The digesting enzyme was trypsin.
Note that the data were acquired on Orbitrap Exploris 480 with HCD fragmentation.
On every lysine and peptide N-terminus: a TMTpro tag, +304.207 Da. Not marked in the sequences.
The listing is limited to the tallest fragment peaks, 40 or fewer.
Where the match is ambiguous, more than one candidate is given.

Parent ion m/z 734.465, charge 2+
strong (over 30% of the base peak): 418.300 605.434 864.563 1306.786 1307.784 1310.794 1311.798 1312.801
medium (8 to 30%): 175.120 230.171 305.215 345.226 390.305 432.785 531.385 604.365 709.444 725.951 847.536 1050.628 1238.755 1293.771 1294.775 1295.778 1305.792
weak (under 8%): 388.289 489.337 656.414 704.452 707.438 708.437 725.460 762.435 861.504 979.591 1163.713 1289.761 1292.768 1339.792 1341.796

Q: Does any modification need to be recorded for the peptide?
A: No, none to report.

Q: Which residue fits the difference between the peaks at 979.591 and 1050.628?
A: Gap: 71.037 | Match: alanine (A) | Residue mass: 71.037

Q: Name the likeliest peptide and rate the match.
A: IADGTVKR - almost certain

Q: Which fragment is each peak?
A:
175.120: y1
864.563: y5
432.785: y5 2+
979.591: y6
1050.628: y7
418.300: b1
489.337: b2
604.365: b3
762.435: b5
861.504: b6
847.536: y5-NH3
390.305: a1
725.460: p-H2O 2+
725.951: p-NH3 2+
305.215: cleaved tag

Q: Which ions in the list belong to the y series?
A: y1, y5, y6 and y7.

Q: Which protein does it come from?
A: Estradiol 17 beta-dehydrogenase 5 (Akr1c6, P70694), residues 69 to 76.

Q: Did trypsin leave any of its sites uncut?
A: 1, after K7.

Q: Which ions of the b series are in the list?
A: b1, b2, b3, b5 and b6.